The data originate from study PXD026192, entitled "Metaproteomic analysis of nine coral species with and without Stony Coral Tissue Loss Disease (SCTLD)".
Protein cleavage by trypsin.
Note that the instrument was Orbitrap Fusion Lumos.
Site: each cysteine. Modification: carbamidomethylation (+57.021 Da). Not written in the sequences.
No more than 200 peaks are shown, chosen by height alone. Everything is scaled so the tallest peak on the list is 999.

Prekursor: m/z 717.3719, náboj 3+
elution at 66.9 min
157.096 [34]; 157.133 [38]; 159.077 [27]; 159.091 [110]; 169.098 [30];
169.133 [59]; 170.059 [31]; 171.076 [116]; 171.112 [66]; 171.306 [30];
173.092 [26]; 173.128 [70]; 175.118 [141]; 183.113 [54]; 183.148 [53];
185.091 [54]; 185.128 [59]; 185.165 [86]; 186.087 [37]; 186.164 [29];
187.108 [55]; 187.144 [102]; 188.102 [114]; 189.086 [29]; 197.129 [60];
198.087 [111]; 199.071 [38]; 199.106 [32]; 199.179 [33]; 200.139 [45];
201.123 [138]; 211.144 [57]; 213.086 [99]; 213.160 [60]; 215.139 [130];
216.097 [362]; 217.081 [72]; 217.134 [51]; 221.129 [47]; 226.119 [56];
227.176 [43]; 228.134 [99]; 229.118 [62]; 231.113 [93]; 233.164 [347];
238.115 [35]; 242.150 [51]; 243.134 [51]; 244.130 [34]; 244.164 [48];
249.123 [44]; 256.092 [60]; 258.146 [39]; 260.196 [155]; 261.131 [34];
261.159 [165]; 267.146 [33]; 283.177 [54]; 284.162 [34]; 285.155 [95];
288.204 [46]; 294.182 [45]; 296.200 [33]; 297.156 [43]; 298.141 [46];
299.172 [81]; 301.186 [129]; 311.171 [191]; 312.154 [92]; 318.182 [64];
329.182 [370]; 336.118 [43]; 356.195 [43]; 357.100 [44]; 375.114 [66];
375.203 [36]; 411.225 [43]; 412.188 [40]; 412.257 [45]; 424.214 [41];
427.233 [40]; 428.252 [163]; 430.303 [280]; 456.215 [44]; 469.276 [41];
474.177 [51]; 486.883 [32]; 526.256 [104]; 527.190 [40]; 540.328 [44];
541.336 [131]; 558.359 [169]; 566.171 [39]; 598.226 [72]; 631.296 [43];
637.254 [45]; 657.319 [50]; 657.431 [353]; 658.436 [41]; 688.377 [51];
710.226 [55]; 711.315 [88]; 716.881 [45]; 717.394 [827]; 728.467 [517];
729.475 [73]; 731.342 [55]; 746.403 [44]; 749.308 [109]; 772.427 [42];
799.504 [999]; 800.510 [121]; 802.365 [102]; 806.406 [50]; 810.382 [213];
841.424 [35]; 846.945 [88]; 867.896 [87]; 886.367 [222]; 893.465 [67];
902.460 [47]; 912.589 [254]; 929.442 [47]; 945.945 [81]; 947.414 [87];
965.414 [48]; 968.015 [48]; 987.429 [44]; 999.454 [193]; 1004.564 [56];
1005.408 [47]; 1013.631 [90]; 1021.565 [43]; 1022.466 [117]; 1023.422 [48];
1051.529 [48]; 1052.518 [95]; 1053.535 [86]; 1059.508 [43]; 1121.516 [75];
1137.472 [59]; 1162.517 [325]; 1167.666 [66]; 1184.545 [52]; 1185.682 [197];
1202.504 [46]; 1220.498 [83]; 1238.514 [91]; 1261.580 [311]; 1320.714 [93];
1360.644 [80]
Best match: NTLVGSDDYGDTLAAVQGLLK (confidence 0.99)
PTMs: none; Calculated monoisotopic mass: 2149.0903 Da; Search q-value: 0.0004; Precursor neutral mass: 2149.094 Da; Order taken from the database: N1-T2, G5-D8, G10-D11, L20-K21
Ion assignments:
y2+: 260.20
y3++: 187.14
y4+: 430.30
y5+: 558.36
y6+: 657.43
y7+: 728.47
y8+: 799.50
y9+: 912.59
y10+: 1013.63
y12+: 1185.68
y19++: 968.02
b2+: 216.10
b3+: 329.18
b4+: 428.25
b8+: 802.37
b9+: 965.41
b11+: 1137.47
b12+: 1238.51
y5-NH3+: 541.34
y12-H2O+: 1167.67
y18-H2O++: 902.46
b2-H2O+: 198.09
b2-NH3+: 199.07
b3-H2O+: 311.17
b3-NH3+: 312.15
b4-NH3+: 411.23
b9-H2O+: 947.41
b10-NH3+: 1005.41
b12-H2O+: 1220.50
a2+: 188.10
a3+: 301.19
int(VG): 157.10
int(LA-CO): 157.13
int(AV): 171.11
int(LA): 185.13
int(LV-CO): 185.17
int(QG): 186.09
int(DT-CO): 189.09
int(TL-H2O): 197.13
int(LL-CO): 199.18
int(VQ-CO): 200.14
int(LV): 213.16
int(TL): 215.14
int(DT): 217.08
int(VGS-H2O): 226.12
int(LL): 227.18
int(VQ): 228.13
int(AAV): 242.15
int(VGS): 244.13
int(VQG): 285.16
int(AVQ): 299.17
int(DYG): 336.12
int(AVQG): 356.20
int(GSDD): 375.11
int(QGLL): 412.26
y6+ iso1: 658.44
y7+ iso1: 729.48
y8+ iso1: 800.51